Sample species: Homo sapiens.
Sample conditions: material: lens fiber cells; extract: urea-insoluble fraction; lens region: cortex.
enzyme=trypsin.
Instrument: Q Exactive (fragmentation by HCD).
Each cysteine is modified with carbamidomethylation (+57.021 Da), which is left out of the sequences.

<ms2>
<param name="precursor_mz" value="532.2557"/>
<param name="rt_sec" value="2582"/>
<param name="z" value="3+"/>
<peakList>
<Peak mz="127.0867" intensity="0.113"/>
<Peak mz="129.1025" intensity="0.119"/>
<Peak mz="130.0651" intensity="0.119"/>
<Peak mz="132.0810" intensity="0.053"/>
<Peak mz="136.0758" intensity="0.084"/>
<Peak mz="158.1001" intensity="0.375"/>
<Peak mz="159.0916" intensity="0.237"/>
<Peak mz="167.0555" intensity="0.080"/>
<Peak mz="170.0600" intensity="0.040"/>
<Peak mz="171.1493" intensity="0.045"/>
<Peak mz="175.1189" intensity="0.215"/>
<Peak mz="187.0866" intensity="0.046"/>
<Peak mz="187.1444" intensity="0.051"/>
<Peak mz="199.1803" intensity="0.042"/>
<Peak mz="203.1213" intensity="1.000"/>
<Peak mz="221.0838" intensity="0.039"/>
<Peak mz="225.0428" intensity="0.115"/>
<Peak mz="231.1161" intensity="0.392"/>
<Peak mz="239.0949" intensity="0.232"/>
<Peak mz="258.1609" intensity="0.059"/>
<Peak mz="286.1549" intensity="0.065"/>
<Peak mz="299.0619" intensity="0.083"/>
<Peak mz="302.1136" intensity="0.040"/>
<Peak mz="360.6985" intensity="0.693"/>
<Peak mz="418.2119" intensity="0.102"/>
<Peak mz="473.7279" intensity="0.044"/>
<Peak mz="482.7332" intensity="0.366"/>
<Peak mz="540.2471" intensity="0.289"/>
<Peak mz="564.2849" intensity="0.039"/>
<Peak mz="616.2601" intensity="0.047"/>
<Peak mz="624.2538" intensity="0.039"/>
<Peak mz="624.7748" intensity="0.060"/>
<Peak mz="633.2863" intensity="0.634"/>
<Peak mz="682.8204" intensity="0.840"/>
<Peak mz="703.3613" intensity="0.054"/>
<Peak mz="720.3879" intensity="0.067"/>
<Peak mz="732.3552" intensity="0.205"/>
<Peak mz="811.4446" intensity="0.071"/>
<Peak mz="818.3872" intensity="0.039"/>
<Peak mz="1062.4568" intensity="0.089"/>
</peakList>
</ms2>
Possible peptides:
- MVVWDEDGFQGRR: 99%
Mods: none; Chemical formula: C69H103N21O21S; Monoisotopic mass: 1593.7358 Da; Share of listed intensity explained: 75%; Bonds covered: 8 of 12; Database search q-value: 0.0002; Species: Homo sapiens; Neutral mass: 1593.745 Da; Order not shown by the fragments: G8-R12
Peak labels:
- imm. W, 159.0916
- y1, 175.1189
- a2, 203.1213
- b2, 231.1161
- VW-28 internal, 258.1609
- VW internal, 286.1549
- WD internal, 302.1136
- y6^2+, 360.6985
- y7^2+, 418.2119
- y8-18^2+, 473.7279
- y8^2+, 482.7332
- y9^2+, 540.2471
- y10-17^2+, 624.7748
- y10^2+, 633.2863
- y11^2+, 682.8204
- y6-17, 703.3613
- y6, 720.3879
- y12^2+, 732.3552
- y7-17, 818.3872
- y9-17, 1062.4568